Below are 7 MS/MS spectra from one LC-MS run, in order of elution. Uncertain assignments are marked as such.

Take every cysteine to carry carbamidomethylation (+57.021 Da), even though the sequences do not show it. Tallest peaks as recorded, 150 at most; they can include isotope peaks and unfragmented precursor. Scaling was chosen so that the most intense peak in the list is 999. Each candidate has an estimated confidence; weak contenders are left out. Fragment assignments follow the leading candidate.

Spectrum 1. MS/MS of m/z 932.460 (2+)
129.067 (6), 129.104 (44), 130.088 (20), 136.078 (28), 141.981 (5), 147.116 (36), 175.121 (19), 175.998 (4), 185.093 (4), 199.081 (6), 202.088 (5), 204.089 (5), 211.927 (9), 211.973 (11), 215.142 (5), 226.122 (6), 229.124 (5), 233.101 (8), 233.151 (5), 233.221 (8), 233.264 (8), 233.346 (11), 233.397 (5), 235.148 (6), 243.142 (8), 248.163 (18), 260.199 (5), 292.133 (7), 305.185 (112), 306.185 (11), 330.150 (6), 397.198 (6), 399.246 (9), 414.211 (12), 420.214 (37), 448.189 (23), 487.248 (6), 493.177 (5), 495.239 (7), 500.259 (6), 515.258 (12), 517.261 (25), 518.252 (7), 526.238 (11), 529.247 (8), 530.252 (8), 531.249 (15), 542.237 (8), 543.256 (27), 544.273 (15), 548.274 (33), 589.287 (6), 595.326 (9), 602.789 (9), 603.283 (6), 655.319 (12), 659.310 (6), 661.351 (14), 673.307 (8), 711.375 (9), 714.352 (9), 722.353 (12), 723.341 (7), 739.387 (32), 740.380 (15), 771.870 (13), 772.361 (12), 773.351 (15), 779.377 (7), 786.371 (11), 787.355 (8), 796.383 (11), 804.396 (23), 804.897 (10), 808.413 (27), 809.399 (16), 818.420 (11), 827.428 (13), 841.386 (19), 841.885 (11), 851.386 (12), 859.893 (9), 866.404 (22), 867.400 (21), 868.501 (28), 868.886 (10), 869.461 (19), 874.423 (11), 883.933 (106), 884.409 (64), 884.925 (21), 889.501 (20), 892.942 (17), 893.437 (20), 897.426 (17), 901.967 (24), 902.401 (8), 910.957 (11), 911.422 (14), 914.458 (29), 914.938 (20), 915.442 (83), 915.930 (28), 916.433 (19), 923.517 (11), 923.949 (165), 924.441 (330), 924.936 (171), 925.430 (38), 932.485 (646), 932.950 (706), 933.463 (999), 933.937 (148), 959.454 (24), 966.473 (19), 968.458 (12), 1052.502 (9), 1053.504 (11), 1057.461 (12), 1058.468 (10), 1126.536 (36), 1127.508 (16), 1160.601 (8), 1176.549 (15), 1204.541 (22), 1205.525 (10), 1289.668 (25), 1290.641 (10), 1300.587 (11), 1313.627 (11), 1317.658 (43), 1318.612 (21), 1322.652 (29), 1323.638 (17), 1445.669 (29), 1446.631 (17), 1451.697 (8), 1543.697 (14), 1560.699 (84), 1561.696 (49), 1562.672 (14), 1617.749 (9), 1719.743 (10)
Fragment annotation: no assignments
Hits: unknown

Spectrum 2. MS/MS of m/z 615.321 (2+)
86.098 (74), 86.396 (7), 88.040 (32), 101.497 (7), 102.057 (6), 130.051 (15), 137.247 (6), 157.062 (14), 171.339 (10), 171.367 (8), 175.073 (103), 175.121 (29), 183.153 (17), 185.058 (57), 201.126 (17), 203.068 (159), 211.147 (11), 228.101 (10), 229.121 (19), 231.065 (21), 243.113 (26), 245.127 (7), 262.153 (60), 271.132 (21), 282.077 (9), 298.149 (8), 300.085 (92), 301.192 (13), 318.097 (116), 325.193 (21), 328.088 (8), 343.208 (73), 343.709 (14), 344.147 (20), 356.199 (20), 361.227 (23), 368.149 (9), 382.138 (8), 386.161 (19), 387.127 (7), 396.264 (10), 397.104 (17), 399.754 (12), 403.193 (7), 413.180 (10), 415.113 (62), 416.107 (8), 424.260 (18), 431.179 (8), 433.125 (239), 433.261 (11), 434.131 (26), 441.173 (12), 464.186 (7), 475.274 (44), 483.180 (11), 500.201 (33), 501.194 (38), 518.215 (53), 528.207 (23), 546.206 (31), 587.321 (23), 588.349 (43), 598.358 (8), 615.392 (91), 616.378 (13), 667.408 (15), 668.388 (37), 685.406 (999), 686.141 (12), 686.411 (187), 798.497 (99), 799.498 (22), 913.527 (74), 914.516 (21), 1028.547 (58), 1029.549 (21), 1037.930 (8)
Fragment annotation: no assignments
Hits: none found

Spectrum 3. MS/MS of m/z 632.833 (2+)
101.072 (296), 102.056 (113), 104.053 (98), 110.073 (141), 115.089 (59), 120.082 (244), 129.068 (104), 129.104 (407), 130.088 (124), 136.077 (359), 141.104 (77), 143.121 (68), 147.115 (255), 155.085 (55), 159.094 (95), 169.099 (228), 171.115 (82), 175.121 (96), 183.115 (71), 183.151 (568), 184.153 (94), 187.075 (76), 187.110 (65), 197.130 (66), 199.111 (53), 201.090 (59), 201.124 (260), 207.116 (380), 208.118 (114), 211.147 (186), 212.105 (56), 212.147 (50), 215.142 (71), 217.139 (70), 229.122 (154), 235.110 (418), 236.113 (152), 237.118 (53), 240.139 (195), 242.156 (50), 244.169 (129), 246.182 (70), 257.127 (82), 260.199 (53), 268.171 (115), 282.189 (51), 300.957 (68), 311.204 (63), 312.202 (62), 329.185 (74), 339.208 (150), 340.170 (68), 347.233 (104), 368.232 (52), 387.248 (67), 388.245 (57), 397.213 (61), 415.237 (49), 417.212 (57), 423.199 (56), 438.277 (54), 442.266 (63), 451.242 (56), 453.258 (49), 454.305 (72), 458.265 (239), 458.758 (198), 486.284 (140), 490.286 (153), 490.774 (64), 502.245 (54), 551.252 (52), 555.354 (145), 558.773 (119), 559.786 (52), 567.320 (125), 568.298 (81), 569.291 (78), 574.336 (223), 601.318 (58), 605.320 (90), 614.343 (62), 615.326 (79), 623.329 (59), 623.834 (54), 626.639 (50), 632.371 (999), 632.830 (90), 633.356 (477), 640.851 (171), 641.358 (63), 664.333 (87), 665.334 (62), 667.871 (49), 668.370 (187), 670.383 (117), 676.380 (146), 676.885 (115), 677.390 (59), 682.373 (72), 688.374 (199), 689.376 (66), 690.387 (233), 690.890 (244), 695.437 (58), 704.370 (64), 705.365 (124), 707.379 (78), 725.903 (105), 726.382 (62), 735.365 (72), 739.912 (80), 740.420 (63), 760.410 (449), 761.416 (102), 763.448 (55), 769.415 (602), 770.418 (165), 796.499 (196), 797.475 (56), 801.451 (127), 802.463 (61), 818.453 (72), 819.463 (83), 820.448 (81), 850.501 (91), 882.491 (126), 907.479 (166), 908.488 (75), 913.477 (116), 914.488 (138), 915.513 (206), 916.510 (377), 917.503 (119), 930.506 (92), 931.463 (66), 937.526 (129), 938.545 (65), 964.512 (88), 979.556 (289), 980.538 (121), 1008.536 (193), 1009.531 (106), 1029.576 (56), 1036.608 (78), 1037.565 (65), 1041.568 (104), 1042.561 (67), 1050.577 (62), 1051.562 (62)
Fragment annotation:
ion	m/z
y1	175.121
y5	574.336
y6	760.410
y7	907.479
y8	1008.536
b2	129.068
b3	257.127
a2	101.072
p²⁺	632.830
immonium F	120.082
immonium W	159.094
y6 isotope	761.416
y7 isotope	908.488
y8 isotope	1009.531
Hits: {"GAQTFWSVVNR": "favoured"}

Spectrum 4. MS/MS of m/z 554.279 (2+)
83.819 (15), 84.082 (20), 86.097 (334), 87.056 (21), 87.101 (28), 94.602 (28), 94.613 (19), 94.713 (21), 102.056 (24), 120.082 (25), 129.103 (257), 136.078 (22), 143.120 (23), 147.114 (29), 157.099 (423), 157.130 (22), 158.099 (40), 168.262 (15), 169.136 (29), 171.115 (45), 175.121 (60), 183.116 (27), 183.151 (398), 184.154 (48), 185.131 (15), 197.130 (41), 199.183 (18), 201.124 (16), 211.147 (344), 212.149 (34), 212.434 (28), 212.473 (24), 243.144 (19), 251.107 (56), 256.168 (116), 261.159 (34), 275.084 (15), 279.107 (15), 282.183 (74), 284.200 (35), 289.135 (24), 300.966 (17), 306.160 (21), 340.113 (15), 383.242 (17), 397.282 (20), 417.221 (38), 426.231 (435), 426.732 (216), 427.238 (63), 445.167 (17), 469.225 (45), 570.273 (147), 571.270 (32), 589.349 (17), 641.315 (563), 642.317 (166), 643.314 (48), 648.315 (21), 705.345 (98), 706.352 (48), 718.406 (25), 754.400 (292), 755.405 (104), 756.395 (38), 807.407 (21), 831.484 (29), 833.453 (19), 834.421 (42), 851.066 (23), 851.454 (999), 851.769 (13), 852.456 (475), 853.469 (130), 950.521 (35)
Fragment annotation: no assignments
Hits: no peptide assigned

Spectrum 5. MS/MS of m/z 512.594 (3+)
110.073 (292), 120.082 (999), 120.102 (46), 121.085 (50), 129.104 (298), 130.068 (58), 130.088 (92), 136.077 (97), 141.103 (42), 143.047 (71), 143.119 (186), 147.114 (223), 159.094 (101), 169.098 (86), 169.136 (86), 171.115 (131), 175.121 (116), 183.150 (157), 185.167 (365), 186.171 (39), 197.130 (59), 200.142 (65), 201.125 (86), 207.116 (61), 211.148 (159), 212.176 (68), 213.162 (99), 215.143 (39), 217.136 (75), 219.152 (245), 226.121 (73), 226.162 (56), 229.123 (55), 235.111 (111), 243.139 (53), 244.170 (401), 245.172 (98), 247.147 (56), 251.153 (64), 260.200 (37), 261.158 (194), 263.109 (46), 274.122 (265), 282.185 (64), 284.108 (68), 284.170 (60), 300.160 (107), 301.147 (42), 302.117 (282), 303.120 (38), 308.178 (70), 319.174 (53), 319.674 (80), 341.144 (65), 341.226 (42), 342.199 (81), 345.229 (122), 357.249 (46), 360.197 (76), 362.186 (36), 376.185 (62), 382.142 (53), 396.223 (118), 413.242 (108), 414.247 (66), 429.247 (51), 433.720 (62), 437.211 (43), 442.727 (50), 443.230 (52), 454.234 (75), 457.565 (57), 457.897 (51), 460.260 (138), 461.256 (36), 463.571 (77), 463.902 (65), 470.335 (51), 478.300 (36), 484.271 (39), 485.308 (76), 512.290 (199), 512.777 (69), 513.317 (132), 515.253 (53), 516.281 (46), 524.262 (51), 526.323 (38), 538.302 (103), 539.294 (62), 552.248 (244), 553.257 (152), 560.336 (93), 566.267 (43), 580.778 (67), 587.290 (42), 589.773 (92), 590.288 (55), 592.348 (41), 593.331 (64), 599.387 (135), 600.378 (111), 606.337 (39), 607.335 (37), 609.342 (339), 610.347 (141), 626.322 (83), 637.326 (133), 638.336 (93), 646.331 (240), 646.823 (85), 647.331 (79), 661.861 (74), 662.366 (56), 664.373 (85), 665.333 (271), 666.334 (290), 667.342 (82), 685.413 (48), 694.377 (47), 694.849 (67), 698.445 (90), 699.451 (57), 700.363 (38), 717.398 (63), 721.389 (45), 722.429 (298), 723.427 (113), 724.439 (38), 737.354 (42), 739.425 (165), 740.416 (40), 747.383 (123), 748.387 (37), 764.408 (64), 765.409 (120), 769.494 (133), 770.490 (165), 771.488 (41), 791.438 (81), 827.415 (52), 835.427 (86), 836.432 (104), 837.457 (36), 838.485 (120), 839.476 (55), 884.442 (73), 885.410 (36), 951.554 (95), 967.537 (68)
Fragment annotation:
ion	m/z
y1	147.114
y2	244.170
y8	884.442
y8²⁺	442.727
y10²⁺	589.773
y12²⁺	694.849
y12³⁺	463.571
b2	261.158
b6	765.409
y1-H2O	129.104
y1-NH3	130.088
y6-H2O	666.334
y8-H2O²⁺	433.720
y10-H2O²⁺	580.778
b6-H2O	747.383
immonium F	120.082
immonium F isotope	121.085
y2 isotope	245.172
y8²⁺ isotope	443.230
y12³⁺ isotope	463.902
y6-H2O isotope	667.342
b6-H2O isotope	748.387
Hits: {"FLPM[+15.9949]FLSDNPNPK": "outside chance"}
Likely co-fragmented peptide: AVHEDIVAVELLPK, charge 3, m/z 511.64; its peaks: b2 171.115, y3 357.249, y4 470.335, y6 698.445, b8 835.427

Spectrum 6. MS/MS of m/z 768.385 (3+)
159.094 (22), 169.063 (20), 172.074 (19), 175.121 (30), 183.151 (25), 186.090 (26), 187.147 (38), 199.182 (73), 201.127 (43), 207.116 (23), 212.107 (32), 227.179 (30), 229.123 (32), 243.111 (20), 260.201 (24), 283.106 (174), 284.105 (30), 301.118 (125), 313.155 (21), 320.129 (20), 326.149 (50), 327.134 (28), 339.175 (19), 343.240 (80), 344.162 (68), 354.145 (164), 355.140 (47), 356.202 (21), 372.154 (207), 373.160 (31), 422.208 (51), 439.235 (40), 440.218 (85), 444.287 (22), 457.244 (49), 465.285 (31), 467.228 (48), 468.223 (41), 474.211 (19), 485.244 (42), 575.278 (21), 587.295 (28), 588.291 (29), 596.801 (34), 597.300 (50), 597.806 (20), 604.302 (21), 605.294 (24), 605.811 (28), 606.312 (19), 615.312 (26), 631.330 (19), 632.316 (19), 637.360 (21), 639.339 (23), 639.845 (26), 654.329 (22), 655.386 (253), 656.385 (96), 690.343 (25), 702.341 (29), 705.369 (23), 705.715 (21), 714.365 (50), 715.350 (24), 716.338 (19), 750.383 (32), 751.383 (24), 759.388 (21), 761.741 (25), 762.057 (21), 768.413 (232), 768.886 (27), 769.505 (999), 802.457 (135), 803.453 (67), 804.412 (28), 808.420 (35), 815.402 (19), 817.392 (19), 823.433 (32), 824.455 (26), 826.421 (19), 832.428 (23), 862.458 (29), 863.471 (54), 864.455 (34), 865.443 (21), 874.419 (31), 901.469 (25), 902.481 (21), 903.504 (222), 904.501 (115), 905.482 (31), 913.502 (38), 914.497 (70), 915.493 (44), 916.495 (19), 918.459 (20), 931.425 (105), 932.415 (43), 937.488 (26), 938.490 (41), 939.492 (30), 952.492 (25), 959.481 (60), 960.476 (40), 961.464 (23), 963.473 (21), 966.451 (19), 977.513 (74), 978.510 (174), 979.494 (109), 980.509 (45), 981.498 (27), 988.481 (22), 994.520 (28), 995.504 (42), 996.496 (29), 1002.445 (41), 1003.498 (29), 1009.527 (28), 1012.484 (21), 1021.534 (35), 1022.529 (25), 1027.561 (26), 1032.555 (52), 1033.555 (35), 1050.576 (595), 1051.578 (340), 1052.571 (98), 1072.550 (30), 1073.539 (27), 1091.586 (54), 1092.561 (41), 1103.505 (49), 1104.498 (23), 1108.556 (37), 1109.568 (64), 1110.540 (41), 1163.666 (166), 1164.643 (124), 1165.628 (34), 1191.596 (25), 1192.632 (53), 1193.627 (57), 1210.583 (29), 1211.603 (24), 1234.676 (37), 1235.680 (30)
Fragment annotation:
ion	m/z
y1	175.121
y6	714.365
y8	931.425
y9	1002.445
y10	1103.505
b6	702.341
b9	959.481
b10	1072.550
y5-H2O	639.339
b9 isotope	960.476
Hits: {"KDIEDTLSGIQTAGCGSTFFR": "favoured"}

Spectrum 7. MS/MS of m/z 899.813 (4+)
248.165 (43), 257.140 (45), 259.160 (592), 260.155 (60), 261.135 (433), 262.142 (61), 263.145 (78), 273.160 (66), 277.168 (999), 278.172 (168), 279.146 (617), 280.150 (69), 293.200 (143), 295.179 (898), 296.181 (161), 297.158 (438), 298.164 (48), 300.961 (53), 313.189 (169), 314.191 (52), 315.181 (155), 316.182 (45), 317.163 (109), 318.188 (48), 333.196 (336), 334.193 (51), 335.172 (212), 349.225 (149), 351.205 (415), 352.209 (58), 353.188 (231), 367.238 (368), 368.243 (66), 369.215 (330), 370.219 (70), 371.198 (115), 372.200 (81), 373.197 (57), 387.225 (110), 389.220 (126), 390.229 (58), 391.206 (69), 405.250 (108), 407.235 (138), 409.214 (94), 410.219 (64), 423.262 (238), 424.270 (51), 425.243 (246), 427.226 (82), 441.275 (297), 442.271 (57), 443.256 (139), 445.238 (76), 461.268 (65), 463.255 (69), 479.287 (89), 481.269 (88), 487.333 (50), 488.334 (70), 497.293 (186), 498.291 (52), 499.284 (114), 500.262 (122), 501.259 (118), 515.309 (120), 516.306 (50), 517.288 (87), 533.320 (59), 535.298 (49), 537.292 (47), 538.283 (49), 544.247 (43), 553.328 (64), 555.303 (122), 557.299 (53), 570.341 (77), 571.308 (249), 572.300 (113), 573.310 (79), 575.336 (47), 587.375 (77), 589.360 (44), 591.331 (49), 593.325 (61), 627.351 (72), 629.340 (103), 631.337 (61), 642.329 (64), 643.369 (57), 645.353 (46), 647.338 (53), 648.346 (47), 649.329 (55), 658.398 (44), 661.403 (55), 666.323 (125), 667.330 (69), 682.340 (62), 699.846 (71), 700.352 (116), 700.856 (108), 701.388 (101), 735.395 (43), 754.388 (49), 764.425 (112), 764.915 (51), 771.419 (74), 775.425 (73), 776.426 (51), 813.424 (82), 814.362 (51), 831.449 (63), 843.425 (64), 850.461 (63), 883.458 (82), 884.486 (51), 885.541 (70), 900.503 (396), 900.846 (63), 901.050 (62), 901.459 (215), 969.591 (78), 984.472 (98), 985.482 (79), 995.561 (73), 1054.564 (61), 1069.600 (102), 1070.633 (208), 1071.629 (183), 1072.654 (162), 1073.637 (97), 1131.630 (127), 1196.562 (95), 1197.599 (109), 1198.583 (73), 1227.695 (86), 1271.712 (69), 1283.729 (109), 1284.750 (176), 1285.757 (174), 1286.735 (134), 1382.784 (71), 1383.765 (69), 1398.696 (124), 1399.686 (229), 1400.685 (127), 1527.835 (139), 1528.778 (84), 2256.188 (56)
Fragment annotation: no assignments
Hits: no peptide assigned

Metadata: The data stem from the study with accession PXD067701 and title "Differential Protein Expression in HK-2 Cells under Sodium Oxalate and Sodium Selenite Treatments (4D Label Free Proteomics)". Species of origin: Homo sapiens. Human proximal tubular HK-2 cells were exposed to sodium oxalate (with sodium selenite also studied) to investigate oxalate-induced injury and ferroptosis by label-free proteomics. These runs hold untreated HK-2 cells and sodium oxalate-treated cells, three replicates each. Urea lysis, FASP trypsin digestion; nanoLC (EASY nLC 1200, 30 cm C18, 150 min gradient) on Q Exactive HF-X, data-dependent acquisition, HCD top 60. Sample conditions: strain: HK-2; material: cells. The peptides result from digestion with trypsin. Peptide fragmentation: HCD.